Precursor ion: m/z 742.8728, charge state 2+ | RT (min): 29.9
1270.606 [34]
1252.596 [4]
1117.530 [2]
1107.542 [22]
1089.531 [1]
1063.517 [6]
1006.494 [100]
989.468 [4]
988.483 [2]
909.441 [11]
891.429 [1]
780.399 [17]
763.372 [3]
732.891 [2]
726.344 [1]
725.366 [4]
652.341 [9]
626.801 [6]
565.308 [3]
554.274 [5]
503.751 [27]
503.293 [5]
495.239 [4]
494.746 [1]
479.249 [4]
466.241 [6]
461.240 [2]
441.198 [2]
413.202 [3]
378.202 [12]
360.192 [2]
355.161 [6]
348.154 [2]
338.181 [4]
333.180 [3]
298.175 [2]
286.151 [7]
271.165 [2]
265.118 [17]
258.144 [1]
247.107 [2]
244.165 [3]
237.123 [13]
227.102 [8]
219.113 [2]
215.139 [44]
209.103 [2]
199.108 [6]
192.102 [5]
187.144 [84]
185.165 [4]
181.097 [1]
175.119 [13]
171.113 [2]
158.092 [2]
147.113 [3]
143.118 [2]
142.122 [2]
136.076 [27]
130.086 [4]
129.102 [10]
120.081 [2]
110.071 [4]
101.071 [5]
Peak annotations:
101.071 → immonium Q
136.076 → immonium Y
158.092 → y1-NH3+
171.113 → TP-CO internal
175.119 → y1+
181.097 → TP-H2O internal
187.144 → a2+
199.108 → TP internal
215.139 → b2+
227.102 → PE internal
237.123 → YT-CO internal
247.107 → YT-H2O internal
265.118 → YT internal
338.181 → y2+
355.161 → PEQ internal
360.192 → b3-H2O+
378.202 → b3+
461.240 → b4-H2O+
466.241 → y3+
479.249 → b4+
494.746 → y8-H2O++
495.239 → y8-NH3++
503.751 → y8++
554.274 → y9++
565.308 → y4+
626.801 → y10-H2O++
652.341 → y5+
763.372 → y6-NH3+
780.399 → y6+
891.429 → y7-H2O+
909.441 → y7+
988.483 → y8-H2O+
989.468 → y8-NH3+
1006.494 → y8+
1089.531 → y9-H2O+
1107.542 → y9+
1252.596 → y10-H2O+
1270.606 → y10+
Proposed sequence: TIYTPEQSVQYR - 99%
Mass error: +0.2 ppm; Share of listed intensity explained: 86%; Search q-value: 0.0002; Observed mass: 1483.731 Da; Order taken from the database: T1-I2

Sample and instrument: The protease here was trypsin. The data come from Q Exactive HF-X.